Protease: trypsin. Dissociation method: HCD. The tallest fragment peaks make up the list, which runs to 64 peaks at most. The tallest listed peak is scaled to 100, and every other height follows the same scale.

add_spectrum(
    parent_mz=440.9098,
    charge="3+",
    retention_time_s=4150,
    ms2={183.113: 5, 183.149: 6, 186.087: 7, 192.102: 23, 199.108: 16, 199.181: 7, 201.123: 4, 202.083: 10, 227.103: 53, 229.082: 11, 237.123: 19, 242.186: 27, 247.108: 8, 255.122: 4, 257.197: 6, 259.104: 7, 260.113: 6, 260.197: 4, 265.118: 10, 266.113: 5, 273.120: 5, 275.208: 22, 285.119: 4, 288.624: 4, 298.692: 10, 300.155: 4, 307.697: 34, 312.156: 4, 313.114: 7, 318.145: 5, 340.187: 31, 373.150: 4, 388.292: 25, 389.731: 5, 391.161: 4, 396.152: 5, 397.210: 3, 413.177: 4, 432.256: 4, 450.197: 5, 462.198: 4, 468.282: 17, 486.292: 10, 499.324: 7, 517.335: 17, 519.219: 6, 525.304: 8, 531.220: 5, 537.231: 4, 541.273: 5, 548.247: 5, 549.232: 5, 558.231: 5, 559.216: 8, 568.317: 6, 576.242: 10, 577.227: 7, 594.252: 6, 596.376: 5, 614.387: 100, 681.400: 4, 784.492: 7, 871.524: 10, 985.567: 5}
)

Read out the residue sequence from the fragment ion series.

Precursor record: m/z 440.9098 | charge 3+ | neutral mass 1319.708 Da.

Here is the y series, read from the C-terminus and starting from water plus a proton (19.018):
y2 275.208: +256.190 = a mass that would fit K + K
y3 388.292: +113.084 = L/I
y4 517.335: +129.043 = E
y5 614.387: +97.052 = P
y7 784.492: +170.105 = possibly A + V, or G + L/I (order not shown)
y8 871.524: +87.032 = S
y9 985.567: +114.043 = N
Whole peptide (MH+) minus the last y ion: 335.15 = unidentified residues

b series, N-terminal residue first, counted from a proton (1.007):
b2 265.118: +264.111 = possibly T + Y (order not shown)
b4 450.197: +185.079 = possibly A + N, or G + Q (order not shown)
b5 537.231: +87.034 = S
b6 594.252: +57.021 = G

From b 265.118, y 985.567 and the neutral mass: 71.04 = A
From b 594.252, y 614.387 and the neutral mass: 113.08 = L/I

Combined: <gap 264.111>ANSGLPEL<gap 256.190>. These steps give only the mass of each gap. Read L as L or I.

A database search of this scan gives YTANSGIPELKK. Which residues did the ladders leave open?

264.111: YT, 264.111 by calculation
256.190: KK, 256.190 by calculation
The peptide's calculated mass is 1319.709 Da.

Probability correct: 0.99
Ions assigned:
186.087: internal AN
199.108: internal PE-CO
202.083: internal NS
227.103: internal PE
237.123: a2
242.186: internal LK
247.108: b2-H2O
257.197: y2-H2O
259.104: internal NSG
265.118: b2
273.120: internal ANS
275.208: y2
298.692: y5-H2O^2+
307.697: y5^2+
318.145: b3-H2O
340.187: internal IPE
388.292: y3
397.210: internal GIPE
450.197: b4
468.282: internal PELK
499.324: y4-H2O
517.335: y4
519.219: b5-H2O
537.231: b5
576.242: b6-H2O
577.227: b6-NH3
594.252: b6
596.376: y5-H2O
614.387: y5
784.492: y7
871.524: y8
985.567: y9